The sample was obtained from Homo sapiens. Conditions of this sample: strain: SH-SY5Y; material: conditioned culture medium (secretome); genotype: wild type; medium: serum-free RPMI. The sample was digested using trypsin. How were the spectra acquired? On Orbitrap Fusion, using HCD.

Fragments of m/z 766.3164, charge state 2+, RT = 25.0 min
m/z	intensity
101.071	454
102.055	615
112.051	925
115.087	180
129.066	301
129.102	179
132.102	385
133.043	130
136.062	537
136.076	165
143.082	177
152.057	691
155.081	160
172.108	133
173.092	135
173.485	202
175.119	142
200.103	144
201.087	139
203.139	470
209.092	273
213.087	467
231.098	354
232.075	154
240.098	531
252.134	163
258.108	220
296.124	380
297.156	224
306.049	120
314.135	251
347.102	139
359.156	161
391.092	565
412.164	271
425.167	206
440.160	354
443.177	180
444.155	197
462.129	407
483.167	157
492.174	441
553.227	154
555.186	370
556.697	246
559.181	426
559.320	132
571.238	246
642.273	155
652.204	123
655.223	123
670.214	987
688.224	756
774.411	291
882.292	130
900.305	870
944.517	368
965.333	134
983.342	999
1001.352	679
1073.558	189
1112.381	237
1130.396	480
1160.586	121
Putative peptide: EPAC(cam)DDPDTEQAAL
Estimated probability: 90%
Alternatives: n/a
Calculated mass: 1530.6144 Da; Precursor mass error: +2.5 ppm; Protein: Alpha-2-HS-glycoprotein (AHSG, P12763); Organism: Bos taurus; Observed mass: 1530.618 Da; Peptide ends: one end was not made by the enzyme
Marked peaks: 101.071 -> imm(Q), 102.055 -> a1+, 132.102 -> y1+, 133.043 -> imm(C(cam)), 203.139 -> y2+, 209.092 -> b2-H2O+, 296.124 -> internal-PDT-H2O, 314.135 -> internal-PDT, 347.102 -> internal-AC(cam)D, 359.156 -> internal-TEQ, 391.092 -> internal-C(cam)DD, 440.160 -> b4-H2O+, 443.177 -> internal-PDTE, 444.155 -> internal-PAC(cam)D, 462.129 -> internal-AC(cam)DD, 555.186 -> b5-H2O+, 559.181 -> internal-PAC(cam)DD, 571.238 -> internal-PDTEQ, 642.273 -> internal-PDTEQA, 670.214 -> b6-H2O+, 688.224 -> b6+, 882.292 -> b8-H2O+, 900.305 -> b8+, 983.342 -> b9-H2O+, 1001.352 -> b9+, 1112.381 -> b10-H2O+, 1130.396 -> b10+